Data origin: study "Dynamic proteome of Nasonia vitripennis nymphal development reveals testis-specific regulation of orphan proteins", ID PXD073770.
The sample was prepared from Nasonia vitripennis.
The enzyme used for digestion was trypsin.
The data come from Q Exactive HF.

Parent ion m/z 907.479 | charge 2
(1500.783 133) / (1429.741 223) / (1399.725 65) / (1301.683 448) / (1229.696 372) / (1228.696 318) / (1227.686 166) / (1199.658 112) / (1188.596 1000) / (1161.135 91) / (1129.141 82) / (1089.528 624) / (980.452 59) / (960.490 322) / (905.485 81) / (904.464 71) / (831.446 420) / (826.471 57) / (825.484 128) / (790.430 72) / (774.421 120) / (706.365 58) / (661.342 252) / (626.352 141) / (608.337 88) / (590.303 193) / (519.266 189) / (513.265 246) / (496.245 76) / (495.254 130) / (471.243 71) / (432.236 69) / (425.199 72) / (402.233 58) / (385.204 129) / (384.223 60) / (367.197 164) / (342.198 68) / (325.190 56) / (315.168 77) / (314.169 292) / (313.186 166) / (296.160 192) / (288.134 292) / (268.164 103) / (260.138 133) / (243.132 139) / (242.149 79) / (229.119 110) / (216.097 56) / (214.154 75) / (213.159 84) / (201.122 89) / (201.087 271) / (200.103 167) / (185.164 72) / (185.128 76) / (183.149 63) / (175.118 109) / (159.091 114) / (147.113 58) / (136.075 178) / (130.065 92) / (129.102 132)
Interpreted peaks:
ion	m/z
imm. W	159.091
y1+	175.118
int(AL)	185.128
int(IV-CO)	185.164
int(AQ)	200.103
b2+	201.087
int(VE-CO)	201.122
int(IV)	213.159
int(QI-CO)	214.154
int(VE)	229.119
int(QI)	242.149
b3-H2O+	296.160
int(LAQ)	313.186
b3+	314.169
b4-H2O+	367.197
int(ALAQ)	384.223
b4+	385.204
y3+	432.236
int(IVEE)	471.243
b5-H2O+	495.254
b5-NH3+	496.245
b5+	513.265
y4+	519.266
y5+	590.303
b6-H2O+	608.337
b6+	626.352
y6+	661.342
y13-H2O++	706.365
y7+	774.421
y8+	831.446
y9+	960.490
y10+	1089.528
y11+	1188.596
y12+	1301.683
y13+	1429.741
y14+	1500.783
Best hit: EALAQIVEEGLAASWAR
Certainty: firm, 99%
PTMs: none
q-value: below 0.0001
Source protein: Alanine--glyoxylate aminotransferase (103316660, A0A7M7M6E8)
Protein positions: 275-291
Precursor neutral mass: 1812.943 Da